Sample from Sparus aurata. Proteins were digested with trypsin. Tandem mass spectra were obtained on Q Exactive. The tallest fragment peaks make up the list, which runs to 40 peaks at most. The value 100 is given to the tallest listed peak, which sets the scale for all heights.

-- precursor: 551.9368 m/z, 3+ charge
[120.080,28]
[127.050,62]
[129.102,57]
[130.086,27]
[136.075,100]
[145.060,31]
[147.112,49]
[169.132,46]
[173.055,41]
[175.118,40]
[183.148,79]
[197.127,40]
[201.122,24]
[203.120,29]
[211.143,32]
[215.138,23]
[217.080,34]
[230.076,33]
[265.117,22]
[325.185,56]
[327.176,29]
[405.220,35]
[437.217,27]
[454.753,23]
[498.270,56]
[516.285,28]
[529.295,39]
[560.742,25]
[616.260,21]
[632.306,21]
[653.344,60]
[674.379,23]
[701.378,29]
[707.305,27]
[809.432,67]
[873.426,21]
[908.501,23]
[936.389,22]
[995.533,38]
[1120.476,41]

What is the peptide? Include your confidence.
GDGSDNLSVGVHNNIR (confidence 99%)

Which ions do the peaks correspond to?
a2 145.060; b2 173.055; y1 175.118; b3 230.076; y5++ 327.176; y7++ 405.220; y8++ 454.753; y9++ 498.270; y4 516.285; y5 653.344; y7 809.432; y8 908.501; y9 995.533

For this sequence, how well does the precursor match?
The error is +1.2 ppm relative to the theoretical m/z of 551.9362.